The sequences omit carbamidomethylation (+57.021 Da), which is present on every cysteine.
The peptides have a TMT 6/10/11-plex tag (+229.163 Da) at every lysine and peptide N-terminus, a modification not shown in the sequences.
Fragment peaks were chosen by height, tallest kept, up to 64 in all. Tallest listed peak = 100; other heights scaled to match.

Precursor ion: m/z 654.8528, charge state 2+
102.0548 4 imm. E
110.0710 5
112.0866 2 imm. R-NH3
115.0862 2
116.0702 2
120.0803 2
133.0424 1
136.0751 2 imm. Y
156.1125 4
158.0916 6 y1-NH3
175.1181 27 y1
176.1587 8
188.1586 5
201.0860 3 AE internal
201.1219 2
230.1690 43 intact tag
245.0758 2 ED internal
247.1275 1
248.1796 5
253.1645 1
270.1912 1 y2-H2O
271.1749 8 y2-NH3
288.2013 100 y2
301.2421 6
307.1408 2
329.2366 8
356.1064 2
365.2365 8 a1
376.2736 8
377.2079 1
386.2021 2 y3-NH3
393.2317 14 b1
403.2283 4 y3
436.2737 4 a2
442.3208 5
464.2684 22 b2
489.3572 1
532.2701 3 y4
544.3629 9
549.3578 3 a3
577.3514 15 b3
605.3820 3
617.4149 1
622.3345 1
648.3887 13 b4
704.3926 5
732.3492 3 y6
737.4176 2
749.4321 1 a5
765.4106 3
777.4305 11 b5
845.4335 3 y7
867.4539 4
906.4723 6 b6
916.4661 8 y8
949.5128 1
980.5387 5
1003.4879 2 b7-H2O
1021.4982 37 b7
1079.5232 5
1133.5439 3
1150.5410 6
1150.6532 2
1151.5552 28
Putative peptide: YAIAEEDLR
Reliability: 0.99
Mods: only the fixed ones | Monoisotopic mass: 1307.6924 Da | Matched intensity: 70% | Bond coverage: 8 of 8 | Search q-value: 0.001 | Species: Nematostella vectensis | Specificity: one end was not made by the enzyme | Order taken from the database: none

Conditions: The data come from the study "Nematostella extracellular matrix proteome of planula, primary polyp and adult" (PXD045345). The material is from Nematostella vectensis. Recorded for this sample: material: decellularized mesoglea (extracellular matrix). Digested with trypsin. The spectra were recorded on Q Exactive.